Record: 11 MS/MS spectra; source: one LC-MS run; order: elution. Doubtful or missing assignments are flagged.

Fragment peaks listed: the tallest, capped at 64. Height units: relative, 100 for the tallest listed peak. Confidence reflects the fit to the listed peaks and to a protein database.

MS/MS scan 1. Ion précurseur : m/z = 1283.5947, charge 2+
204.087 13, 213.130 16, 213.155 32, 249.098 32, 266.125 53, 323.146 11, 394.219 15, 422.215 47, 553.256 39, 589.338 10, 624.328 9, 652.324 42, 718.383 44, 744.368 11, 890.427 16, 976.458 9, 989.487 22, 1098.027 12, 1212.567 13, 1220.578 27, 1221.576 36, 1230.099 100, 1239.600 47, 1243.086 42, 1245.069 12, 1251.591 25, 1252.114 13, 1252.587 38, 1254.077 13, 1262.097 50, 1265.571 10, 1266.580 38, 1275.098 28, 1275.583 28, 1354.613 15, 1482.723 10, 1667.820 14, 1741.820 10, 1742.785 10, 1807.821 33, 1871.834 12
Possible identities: {"HQGVMVGMGLKDC(cam)YVGDEAQSKR at M+1": "probable, 90%"}
Modified residues: carbamidomethylation on C13 | Chemical formula: C106H173N33O35S3
Matched peaks: y_5 = 589.338, y_6 = 718.383, y_8 = 890.427, y_9 = 989.487, b_2 = 266.125, b_3 = 323.146, b_4 = 422.215, b_5 = 553.256, b_6 = 652.324, b_2-NH3 = 249.098, a_4 = 394.219, a_6 = 624.328

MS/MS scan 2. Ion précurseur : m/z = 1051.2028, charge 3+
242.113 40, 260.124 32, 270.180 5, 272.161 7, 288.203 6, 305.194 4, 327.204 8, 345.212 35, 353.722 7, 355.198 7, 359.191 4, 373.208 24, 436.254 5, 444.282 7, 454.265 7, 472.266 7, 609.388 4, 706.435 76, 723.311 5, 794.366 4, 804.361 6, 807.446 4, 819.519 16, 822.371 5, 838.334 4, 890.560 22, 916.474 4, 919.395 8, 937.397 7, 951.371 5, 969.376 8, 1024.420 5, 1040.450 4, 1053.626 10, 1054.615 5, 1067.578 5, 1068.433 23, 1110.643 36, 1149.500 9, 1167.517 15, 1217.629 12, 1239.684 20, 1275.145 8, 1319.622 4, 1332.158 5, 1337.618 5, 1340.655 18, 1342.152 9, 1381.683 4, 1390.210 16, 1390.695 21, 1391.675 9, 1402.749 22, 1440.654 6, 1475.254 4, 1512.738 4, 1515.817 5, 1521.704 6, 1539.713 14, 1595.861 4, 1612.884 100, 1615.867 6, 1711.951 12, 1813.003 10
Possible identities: {"TTGIVMDSGDGVS(-h2o)HTVPIYEGYALPHAILR": "unlikely, 30%", "TTGIVMDS(-h2o)GDGVSHTVPIYEGYALPHAILR": "unlikely, 30%", "TTGIVMDSGD(-h2o)GVSHTVPIYEGYALPHAILR": "unlikely, 25%"}
The fragments leave the site open.
Matched peaks (top candidate): y_2 = 288.203, y_5 = 609.388, y_5^2 = 305.194, y_6 = 706.435, y_6^2 = 353.722, y_7 = 819.519, y_8 = 890.560, y_9 = 1053.626, y_10 = 1110.643, y_11 = 1239.684, y_12 = 1402.749, y_13 = 1515.817, y_14 = 1612.884, y_15 = 1711.951, y_16 = 1813.003, y_23^2 = 1217.629, y_24^2 = 1275.145, y_26^2 = 1390.210, y_28^2 = 1475.254, b_3 = 260.124, b_4 = 373.208, b_15 = 1440.654, b_16 = 1539.713, b_26^2 = 1340.655, y_6-NH3^2 = 345.212, y_14-NH3 = 1595.861, y_25-NH3^2 = 1332.158, y_26-NH3^2 = 1381.683, b_3-H2O = 242.113, b_4-H2O = 355.198, b_5-H2O = 454.265, b_16-H2O = 1521.704, int GIV = 270.180, int TGI = 272.161

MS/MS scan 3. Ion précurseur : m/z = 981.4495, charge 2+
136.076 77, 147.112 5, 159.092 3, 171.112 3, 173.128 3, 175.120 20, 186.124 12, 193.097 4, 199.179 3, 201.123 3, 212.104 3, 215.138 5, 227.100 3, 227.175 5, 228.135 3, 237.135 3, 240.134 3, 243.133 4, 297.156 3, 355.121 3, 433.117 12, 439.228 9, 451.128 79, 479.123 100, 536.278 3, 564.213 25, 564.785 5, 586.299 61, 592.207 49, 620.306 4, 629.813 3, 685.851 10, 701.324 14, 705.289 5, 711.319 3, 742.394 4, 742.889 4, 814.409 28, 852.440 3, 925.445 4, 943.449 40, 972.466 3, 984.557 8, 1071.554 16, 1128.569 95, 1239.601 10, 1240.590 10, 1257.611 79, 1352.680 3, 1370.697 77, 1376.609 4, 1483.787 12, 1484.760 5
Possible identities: {"C(pyrocam)DGYILEGKELDFYTR": "likely, 75%"}
Matched peaks: y_1 = 175.120, y_3 = 439.228, y_4 = 586.299, y_5 = 701.324, y_6 = 814.409, y_7 = 943.449, y_8 = 1071.554, y_8^2 = 536.278, y_9 = 1128.569, y_9^2 = 564.785, y_10 = 1257.611, y_11 = 1370.697, y_11^2 = 685.851, y_12 = 1483.787, y_12^2 = 742.394, y_14^2 = 852.440, b_4 = 479.123, b_5 = 592.207, b_6 = 705.289, b_12 = 1376.609, y_7-H2O = 925.445, y_10-H2O = 1239.601, y_10-NH3 = 1240.590, y_10-H2O^2 = 620.306, y_11-H2O = 1352.680, a_4 = 451.128, a_5 = 564.213, int GK = 186.124, int IL-CO = 199.179, int LE-CO = 215.138, int IL = 227.175, int LE = 243.133, Y immonium = 136.076, y_12^2 13C = 742.889

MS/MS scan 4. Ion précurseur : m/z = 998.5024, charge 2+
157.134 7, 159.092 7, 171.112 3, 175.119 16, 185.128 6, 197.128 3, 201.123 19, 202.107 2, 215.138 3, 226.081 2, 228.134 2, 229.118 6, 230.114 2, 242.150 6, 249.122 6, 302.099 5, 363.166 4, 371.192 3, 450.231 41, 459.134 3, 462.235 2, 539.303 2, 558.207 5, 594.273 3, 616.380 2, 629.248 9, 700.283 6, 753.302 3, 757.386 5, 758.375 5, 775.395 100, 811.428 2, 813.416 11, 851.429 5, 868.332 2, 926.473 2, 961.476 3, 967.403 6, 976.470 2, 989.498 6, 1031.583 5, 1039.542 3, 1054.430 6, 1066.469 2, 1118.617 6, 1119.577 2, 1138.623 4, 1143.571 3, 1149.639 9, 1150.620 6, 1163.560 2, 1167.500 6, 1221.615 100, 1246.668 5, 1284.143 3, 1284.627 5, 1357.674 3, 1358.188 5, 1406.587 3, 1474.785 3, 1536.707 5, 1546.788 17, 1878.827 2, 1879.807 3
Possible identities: unidentified

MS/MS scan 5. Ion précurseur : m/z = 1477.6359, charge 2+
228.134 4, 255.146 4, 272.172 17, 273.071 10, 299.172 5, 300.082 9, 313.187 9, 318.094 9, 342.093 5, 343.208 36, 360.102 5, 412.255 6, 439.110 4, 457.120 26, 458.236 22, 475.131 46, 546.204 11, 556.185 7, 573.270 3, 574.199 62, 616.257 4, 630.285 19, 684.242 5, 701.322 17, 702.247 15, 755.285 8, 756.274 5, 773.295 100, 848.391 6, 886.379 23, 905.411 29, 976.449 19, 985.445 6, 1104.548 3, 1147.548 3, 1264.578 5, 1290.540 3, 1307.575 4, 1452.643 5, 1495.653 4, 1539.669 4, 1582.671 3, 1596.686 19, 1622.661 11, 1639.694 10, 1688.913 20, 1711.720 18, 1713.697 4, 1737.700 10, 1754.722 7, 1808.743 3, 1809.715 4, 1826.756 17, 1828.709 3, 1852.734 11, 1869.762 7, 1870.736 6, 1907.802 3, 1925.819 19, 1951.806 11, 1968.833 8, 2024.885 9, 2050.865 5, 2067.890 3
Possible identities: {"C(cam)DEDVAALVIDNGSGMC(cam)K(carb)AGFAGDDAPR": "possible, 55%", "(carb)-C(cam)DEDVAALVIDNGSGMC(cam)KAGFAGDDAPR": "unlikely, 5%"}
The fragments leave the site open.
Matched peaks (top candidate): y_2 = 272.172, y_3 = 343.208, y_4 = 458.236, y_6 = 630.285, y_7 = 701.322, y_8 = 848.391, y_9 = 905.411, y_10 = 976.449, y_11 = 1147.548, y_12 = 1307.575, y_14 = 1495.653, y_15 = 1582.671, y_16 = 1639.694, y_2-NH3 = 255.146, y_16-NH3 = 1622.661, int DED-H2O = 342.093, int DED = 360.102

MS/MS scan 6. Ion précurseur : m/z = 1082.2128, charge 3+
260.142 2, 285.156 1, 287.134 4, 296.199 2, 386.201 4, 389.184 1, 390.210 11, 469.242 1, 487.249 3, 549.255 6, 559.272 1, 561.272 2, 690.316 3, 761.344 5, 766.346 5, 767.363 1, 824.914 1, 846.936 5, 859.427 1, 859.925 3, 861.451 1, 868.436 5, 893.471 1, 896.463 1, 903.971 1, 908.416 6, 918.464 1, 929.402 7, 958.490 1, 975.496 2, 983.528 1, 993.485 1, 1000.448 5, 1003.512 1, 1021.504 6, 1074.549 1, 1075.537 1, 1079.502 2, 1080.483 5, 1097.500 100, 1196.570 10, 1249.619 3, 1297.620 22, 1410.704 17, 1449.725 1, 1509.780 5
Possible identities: none found

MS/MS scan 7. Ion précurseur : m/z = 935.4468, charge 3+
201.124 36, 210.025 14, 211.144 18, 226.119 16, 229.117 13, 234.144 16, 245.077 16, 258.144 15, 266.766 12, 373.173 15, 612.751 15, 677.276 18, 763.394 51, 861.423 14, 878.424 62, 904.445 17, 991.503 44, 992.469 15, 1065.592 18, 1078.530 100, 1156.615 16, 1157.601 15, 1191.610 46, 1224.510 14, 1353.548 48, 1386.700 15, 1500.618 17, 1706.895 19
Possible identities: {"SGLDEADQTAVDEFLLSLDGTENKSK with a sodium ion in place of a proton (+21.982 Da); the site is not settled": "possible, 40%"}
Matched peaks: y_2 = 234.144, y_7 = 763.394, y_8 = 878.424, y_9 = 991.503, y_10 = 1078.530, y_11 = 1191.610, b_3 = 258.144, b_4 = 373.173, b_12 = 1224.510, b_13 = 1353.548, b_14 = 1500.618, int LS = 201.124, int LD = 229.117, int DE = 245.077

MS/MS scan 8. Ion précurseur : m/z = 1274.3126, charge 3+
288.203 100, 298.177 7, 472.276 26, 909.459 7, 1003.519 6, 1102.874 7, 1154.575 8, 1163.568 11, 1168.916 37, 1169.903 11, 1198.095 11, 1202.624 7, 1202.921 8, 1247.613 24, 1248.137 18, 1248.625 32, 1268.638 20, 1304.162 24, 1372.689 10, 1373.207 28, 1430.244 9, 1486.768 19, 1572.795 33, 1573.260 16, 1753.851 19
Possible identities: {"LTTPTYGDLN(deam)HLVSATMSGVTTC(cam)LRFPGQLNADLR": "possible, 50%", "LTTPTYGDLNHLVSATMSGVTTC(cam)LRFPGQLNADLR at M+1": "unlikely, 35%"}
Deamidation and a 13C precursor both add about 1 Da.
Matched peaks (top candidate): y_2 = 288.203, y_21^2 = 1154.575, y_22^2 = 1198.095, y_23^2 = 1247.613, y_24^2 = 1304.162, y_25^2 = 1372.689, y_26^2 = 1430.244, y_27^2 = 1486.768, y_29^2 = 1572.795, y_33^3 = 1202.921, b_3-H2O = 298.177, precursor-NH3^3 = 1268.638

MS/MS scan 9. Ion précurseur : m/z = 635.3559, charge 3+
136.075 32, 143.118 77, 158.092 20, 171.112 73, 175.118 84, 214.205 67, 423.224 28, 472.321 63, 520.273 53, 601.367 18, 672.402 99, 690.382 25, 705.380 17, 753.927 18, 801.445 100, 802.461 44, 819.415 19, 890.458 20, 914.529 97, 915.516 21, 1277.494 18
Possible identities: {"AVEPPPIDAVIEAEALLR at M+1": "confident, 99%"}
Modified residues: none | Chemical formula: C86H143N21O27
Matched peaks: y_1 = 175.118, y_4 = 472.321, y_5 = 601.367, y_6 = 672.402, y_7 = 801.445, y_8 = 914.529, y_14^2 = 753.927, y_15^2 = 802.461, b_2 = 171.112, b_8 = 819.415, b_9 = 890.458, y_1-NH3 = 158.092, a_2 = 143.118, int VEPP = 423.224, int PPPID = 520.273

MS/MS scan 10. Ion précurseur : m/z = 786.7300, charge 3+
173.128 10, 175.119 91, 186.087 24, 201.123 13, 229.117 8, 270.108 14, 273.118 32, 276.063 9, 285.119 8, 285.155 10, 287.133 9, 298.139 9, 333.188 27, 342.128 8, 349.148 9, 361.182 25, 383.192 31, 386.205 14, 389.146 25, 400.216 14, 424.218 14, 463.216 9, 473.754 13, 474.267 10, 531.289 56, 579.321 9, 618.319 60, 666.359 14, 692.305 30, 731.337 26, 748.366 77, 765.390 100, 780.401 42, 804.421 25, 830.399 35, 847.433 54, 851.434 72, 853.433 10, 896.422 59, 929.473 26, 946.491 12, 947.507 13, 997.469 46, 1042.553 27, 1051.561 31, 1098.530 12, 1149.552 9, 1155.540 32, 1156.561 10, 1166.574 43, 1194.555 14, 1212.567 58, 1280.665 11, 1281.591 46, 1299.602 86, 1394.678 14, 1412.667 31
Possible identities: {"(carb)-KDLYANVVLSGGTTMFSGIADR": "likely, 80%", "K(carb)DLYANVVLSGGTTMFSGIADR": "unlikely, 5%"}
The fragments leave the site open.
Matched peaks (top candidate): y_1 = 175.119, y_3 = 361.182, y_4 = 474.267, y_5 = 531.289, y_6 = 618.319, y_7 = 765.390, y_7^2 = 383.192, y_8 = 896.422, y_9 = 997.469, y_10 = 1098.530, y_11 = 1155.540, y_12 = 1212.567, y_13 = 1299.602, y_14 = 1412.667, b_2 = 287.133, b_3 = 400.216, b_6 = 748.366, b_7 = 847.433, b_7^2 = 424.218, b_8 = 946.491, b_8^2 = 473.754, y_2-NH3 = 273.118, y_12-H2O = 1194.555, y_13-H2O = 1281.591, y_14-H2O = 1394.678, b_2-NH3 = 270.108, b_6-NH3 = 731.337, b_7-NH3 = 830.399, b_8-NH3 = 929.473, b_9-NH3 = 1042.553, int LS-CO = 173.128, int AN = 186.087, int LS = 201.123, int DL = 229.117, int ANV = 285.155, int YAN = 349.148, int DLYA = 463.216

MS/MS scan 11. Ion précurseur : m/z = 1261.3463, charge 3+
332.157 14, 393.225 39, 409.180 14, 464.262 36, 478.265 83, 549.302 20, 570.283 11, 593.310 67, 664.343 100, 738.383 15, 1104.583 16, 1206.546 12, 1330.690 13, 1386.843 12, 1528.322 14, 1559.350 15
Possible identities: {"AAIHAEAPPFVEM(ox)SVQQEVLETGIKVVDLLAPYAK at M+2": "possible, 55%"}
Matched peaks: y_4 = 478.265, y_5 = 549.302, y_13 = 1386.843, b_4 = 393.225, b_5 = 464.262, b_6 = 593.310, b_7 = 664.343, b_11 = 1104.583

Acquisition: The sample comes from Dreissena polymorpha. Protein digestion was performed with trypsin. The measurements were made on Q Exactive HF.